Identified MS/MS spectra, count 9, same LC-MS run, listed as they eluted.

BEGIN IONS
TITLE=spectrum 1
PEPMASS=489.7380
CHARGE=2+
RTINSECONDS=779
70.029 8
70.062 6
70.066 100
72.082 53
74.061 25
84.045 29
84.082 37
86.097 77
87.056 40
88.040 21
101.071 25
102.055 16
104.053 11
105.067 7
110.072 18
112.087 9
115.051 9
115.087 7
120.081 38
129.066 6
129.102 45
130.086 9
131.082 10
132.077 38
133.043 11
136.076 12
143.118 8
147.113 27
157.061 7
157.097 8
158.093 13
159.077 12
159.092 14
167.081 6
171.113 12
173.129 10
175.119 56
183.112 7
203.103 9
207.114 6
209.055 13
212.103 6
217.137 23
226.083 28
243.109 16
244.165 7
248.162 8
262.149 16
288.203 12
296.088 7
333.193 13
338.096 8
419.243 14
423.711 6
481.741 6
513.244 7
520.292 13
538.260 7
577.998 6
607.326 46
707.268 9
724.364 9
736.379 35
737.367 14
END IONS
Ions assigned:
175.119,y1 +R
288.203,y2 +I
419.243,y3 +M
520.292,y4 +T
607.326,y5 +S
243.109,b2 +NQ
158.093,y1-NH3
423.711,y7-H2O(2+)
226.083,b2-NH3
87.056,a1
74.061,Imm-T
84.045,Imm-E-H2O
86.097,Imm-L/I
101.071,Imm-Q
102.055,Imm-E
104.053,Imm-M
112.087,Imm-R-NH3
Likeliest peptide: NQESTMIR
Probability: 0.99

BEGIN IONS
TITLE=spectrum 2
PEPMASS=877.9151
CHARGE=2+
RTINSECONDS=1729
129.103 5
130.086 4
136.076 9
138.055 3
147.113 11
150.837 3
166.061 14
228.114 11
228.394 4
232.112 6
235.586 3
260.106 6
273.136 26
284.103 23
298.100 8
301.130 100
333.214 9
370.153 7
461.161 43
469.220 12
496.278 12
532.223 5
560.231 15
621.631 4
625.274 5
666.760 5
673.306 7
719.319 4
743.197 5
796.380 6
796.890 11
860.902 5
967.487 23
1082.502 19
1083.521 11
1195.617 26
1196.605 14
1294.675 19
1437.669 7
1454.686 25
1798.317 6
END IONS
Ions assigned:
147.113,y1 +K
333.214,y3 +SV
496.278,y4 +Y
967.487,y9
1082.502,y10 +D
1294.675,y12 +VI
1454.686,y13 +C[+57.0215]
796.380,y14(2+) +H
301.130,b2 +YH
461.161,b3 +C[+57.0215]
560.231,b4 +V
673.306,b5 +I
129.103,y1-H2O
130.086,y1-NH3
1437.669,y13-NH3
273.136,a2
232.112,internal-C[+57.0215]V-CO
260.106,internal-C[+57.0215]V
298.100,internal-HC[+57.0215]
136.076,Imm-Y
Likeliest peptide: YHC[+57.0215]VIDGTNAQYSVK
Probability: 0.99

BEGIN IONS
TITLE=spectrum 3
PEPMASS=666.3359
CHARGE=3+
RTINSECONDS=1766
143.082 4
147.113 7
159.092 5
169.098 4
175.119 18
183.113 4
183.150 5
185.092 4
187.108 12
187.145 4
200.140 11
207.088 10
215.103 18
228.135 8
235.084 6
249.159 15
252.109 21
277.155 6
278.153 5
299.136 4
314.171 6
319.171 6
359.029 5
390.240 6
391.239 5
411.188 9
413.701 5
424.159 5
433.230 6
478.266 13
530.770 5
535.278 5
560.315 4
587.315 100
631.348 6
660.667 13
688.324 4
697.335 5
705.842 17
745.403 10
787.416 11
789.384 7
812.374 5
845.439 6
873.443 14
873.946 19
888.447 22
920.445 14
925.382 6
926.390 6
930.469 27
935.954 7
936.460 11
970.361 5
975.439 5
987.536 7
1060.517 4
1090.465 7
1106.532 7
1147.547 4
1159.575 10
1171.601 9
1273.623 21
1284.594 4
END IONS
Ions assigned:
175.119,y1 +R
587.315,y5
1171.601,y11
787.416,y14(2+) +FVR
873.443,y16(2+) +GD
930.469,y17(2+) +N
252.109,b2 +HN
424.159,b4 +GD
413.701,b7(2+) +FVR
705.842,b13(2+)
235.084,b2-NH3
1106.532,b10-NH3
697.335,b13-NH3(2+)
660.667,parent-NH3(3+)
169.098,internal-SV-H2O
185.092,internal-PS
187.108,internal-SV
873.946,y16(2+) iso1
Likeliest peptide: HNGDFVRPISATDPSVER
Probability: 0.90

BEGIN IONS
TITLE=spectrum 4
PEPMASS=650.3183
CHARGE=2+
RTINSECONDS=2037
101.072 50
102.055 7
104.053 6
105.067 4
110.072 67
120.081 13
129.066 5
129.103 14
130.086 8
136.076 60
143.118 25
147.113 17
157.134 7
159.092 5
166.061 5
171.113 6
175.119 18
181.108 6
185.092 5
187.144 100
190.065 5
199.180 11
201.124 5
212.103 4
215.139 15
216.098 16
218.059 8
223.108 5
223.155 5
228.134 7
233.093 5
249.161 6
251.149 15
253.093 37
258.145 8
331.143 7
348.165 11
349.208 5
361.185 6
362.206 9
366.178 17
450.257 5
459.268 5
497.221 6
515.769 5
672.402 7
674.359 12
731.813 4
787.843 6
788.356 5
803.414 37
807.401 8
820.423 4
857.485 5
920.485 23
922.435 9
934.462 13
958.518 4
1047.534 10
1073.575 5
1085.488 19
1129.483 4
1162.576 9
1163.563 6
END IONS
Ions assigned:
147.113,y1 +K
349.208,y3 +TT
450.257,y4 +T
807.401,y7 +NGW
922.435,y8 +D
1085.488,y9 +Y
215.139,b2 +TI
129.103,y1-H2O
130.086,y1-NH3
187.144,a2
136.076,Imm-Y
159.092,Imm-W
Likeliest peptide: TIYDNGWTTTK
Probability: 0.99

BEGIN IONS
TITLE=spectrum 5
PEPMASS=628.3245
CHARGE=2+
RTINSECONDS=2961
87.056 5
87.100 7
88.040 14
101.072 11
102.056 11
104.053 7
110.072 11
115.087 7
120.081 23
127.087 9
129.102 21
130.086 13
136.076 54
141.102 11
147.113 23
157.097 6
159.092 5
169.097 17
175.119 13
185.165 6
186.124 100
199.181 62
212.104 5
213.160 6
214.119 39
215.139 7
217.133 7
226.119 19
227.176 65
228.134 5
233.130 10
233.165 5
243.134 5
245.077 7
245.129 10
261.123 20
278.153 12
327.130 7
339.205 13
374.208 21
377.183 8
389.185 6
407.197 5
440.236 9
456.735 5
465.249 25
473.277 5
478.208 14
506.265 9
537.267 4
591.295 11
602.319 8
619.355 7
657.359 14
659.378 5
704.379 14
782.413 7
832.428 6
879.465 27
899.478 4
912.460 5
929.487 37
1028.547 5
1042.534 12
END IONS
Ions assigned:
147.113,y1 +K
278.153,y2 +M
407.197,y3 +E
506.265,y4 +V
619.355,y5 +L
782.413,y6 +Y
879.465,y7 +P
440.236,y7(2+)
1042.534,y8 +Y
214.119,b2 +NV
377.183,b3 +Y
129.102,y1-H2O
130.086,y1-NH3
389.185,y3-H2O
602.319,y5-NH3
832.428,b7-NH3
87.056,a1
186.124,a2
374.208,internal-PYL
473.277,internal-PYLV
102.056,Imm-E
104.053,Imm-M
136.076,Imm-Y
Likeliest peptide: NVYPYLVEMK
Probability: 0.99

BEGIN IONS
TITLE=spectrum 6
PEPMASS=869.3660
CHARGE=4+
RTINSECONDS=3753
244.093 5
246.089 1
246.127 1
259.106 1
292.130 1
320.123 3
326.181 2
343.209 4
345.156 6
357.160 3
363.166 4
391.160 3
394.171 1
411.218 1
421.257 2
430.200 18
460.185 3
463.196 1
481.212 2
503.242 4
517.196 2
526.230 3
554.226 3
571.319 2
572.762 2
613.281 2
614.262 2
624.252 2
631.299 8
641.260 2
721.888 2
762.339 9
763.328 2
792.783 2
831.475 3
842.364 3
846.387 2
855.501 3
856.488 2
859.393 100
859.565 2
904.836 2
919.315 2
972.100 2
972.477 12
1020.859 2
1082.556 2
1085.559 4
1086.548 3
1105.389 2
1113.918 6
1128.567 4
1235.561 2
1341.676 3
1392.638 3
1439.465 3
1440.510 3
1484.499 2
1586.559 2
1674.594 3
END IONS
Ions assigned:
343.209,y3 +PAR
503.242,y4 +C[+57.0215]
631.299,y5 +Q
762.339,y6 +M
859.393,y7 +P
430.200,y7(2+)
972.477,y8 +I
1085.559,y9 +L
244.093,b3 +ADG
391.160,b4 +F
554.226,b5 +Y
641.260,b6 +S
1113.918,b20(2+)
326.181,y3-NH3
842.364,y7-NH3
1105.389,b20-NH3(2+)
363.166,a4
526.230,a5
259.106,internal-SNG
292.130,internal-SFG
320.123,internal-DGF
357.160,internal-PMQ
Likeliest peptide: ADGFYSFGEC[+57.0215]SDHYTAC[+57.0215]SNGYLIPMQC[+57.0215]PAR
Probability: 0.90

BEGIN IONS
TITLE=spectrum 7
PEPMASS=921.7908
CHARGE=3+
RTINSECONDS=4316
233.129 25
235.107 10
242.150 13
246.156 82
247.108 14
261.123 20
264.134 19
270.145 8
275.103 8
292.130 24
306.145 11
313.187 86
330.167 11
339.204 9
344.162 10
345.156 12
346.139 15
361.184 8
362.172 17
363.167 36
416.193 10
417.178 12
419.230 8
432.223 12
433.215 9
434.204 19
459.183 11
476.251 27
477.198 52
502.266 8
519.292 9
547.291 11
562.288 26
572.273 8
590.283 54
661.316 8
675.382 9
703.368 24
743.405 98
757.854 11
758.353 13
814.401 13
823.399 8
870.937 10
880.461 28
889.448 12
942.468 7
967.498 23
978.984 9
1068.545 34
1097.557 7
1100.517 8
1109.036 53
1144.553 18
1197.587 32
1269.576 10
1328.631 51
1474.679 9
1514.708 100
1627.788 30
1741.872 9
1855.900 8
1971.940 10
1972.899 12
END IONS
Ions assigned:
246.156,y2 +AR
361.184,y3 +D
432.223,y4 +A
743.405,y7 +PTI
880.461,y8 +H
967.498,y9 +S
1068.545,y10 +T
1197.587,y11 +E
1328.631,y12 +M
1514.708,y13 +W
757.854,y13(2+)
1627.788,y14 +I
814.401,y14(2+)
870.937,y15(2+) +L
1855.900,y16 +D
978.984,y17(2+) +T
1109.036,y19(2+) +PY
1144.553,y20(2+) +A
313.187,b3 +AIQ
476.251,b4 +Y
547.291,b5 +A
1100.517,y19-NH3(2+)
519.292,a5
233.129,internal-PY-CO
235.107,internal-YA
242.150,internal-IQ
261.123,internal-PY
264.134,internal-QY-CO
292.130,internal-QY
330.167,internal-TDL
344.162,internal-PYT-H2O
362.172,internal-PYT
363.167,internal-QYA
477.198,internal-PYTD
590.283,internal-PYTDL
703.368,internal-PYTDLI
758.353,y13(2+) iso1
Likeliest peptide: AIQYAPYTDLIWMETSHPTIADAR
Probability: 0.99

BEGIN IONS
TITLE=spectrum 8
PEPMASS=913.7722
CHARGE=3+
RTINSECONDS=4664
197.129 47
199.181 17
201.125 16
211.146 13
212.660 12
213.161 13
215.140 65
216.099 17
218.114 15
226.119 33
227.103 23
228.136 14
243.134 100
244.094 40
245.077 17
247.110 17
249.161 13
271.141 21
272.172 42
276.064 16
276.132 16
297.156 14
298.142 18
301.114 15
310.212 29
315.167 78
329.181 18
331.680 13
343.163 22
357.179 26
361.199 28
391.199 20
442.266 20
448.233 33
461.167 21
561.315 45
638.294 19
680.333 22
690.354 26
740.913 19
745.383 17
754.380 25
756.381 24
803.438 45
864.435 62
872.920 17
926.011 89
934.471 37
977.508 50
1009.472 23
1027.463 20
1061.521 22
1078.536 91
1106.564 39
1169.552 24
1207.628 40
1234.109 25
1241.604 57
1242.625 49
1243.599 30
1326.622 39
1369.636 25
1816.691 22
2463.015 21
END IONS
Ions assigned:
361.199,y2 +WR
448.233,y3 +S
561.315,y4 +L
690.354,y5 +E
803.438,y6 +L
934.471,y7 +M
1078.536,y9 +GS
1369.636,y12 +GAY
244.094,b3 +AGD
357.179,b4 +L
1241.604,b14
1061.521,y9-NH3
754.380,b9-H2O
216.099,a3
329.181,a4
315.167,internal-LGSG
Likeliest peptide: AGDLLGSGTVSGPEEGAYGSMLELSWR
Probability: 0.90

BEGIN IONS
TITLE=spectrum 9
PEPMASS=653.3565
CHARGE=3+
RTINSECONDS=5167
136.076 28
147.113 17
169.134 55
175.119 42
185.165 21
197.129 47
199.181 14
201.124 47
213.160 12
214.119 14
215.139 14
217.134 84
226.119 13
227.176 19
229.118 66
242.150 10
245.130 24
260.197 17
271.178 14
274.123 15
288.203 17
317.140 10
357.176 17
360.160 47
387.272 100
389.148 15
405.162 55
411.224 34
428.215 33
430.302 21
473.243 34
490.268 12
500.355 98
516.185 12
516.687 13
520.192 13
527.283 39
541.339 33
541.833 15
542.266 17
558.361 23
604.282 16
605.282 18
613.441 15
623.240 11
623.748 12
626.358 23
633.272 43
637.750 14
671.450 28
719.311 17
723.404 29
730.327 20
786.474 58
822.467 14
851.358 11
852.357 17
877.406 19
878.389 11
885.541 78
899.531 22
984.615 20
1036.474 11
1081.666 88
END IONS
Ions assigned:
147.113,y1 +K
260.197,y2 +L
430.302,y4 +AV
558.361,y5 +Q
671.450,y6 +L
786.474,y7 +D
885.541,y8 +V
984.615,y9 +V
1081.666,y10 +P
541.339,y10(2+)
229.118,b2 +VE
360.160,b3 +M
473.243,b4 +L
633.272,b5 +C[+57.0215]
730.327,b6 +P
201.124,a2
605.282,a5
357.176,internal-DLQ
405.162,internal-MLC[+57.0215]
411.224,internal-PVVD
428.215,internal-DLQA
Likeliest peptide: VEMLC[+57.0215]PFPVVDLQAVLK
Probability: 0.99

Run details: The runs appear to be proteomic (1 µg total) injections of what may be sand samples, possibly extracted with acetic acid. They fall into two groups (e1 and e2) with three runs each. Protease: trypsin. Spectra were acquired by HCD fragmentation.